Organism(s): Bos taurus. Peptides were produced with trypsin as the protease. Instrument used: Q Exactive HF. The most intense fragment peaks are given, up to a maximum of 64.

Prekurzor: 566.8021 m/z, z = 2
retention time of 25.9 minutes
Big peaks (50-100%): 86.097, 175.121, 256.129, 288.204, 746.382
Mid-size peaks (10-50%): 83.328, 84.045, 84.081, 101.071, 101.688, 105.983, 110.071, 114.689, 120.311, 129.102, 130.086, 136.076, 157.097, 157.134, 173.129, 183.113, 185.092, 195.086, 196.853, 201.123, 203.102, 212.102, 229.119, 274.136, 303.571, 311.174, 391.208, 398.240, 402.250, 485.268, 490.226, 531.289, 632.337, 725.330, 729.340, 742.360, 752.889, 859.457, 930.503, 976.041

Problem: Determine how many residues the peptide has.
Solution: The peptide is 10 residues long.

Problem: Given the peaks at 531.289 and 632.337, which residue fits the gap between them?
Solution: Peak-to-peak difference 101.048; matches threonine (T), residue mass 101.048.

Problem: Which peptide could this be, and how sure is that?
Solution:
* TTAINTENIR: 0.99

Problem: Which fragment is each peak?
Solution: E-H2O immonium at 84.045 | L/I immonium at 86.097 | y1 at 175.121 | b2-H2O at 185.092 | b2 at 203.102 | b3-H2O at 256.129 | b3 at 274.136 | y2 at 288.204 | y3 at 402.250 | y4 at 531.289 | y5 at 632.337 | y6-NH3 at 729.340 | y6 at 746.382 | y7 at 859.457 | y8 at 930.503

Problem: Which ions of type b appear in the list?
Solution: b2 and b3.